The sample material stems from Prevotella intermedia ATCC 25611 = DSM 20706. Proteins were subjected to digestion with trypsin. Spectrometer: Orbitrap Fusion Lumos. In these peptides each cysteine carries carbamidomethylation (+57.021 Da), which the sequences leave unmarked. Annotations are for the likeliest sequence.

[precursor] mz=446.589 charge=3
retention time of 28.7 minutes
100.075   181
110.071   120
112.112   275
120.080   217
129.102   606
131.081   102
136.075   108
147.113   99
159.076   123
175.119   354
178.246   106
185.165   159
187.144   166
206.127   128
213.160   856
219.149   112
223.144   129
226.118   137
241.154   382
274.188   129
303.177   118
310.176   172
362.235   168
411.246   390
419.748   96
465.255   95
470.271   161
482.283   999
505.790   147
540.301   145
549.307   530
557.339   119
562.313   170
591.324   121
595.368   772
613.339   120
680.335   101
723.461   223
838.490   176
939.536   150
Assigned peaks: 175.119 y1 +R, 274.188 y2 +V, 411.246 y3 +H, 206.127 y3 2+, 482.283 y4 +A, 595.368 y5 +L, 723.461 y6 +K, 362.235 y6 2+, 838.490 y7 +D, 419.748 y7 2+, 939.536 y8 +T, 470.271 y8 2+, 505.790 y9 2+ +A, 549.307 y10 2+ +S, 241.154 b2 +(+26)-IT, 465.255 y4-NH3, 540.301 y10-H2O 2+, 223.144 b2-H2O, 310.176 b3-H2O, 112.112 a1, 213.160 a2, 131.081 int(SA-CO), 159.076 int(SA), 110.071 immonium H
What it could be:
1. (+26)-ITSATDKLAHVR, 0.85
2. none of these, 0.15
PTMs: an acetaldehyde adduct on the N-terminus
Monoisotopic mass: 1336.7463 Da
Explained intensity: 72%
Backbone bonds with an ion: 10 of 11
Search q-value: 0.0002
Measured neutral mass: 1336.745 Da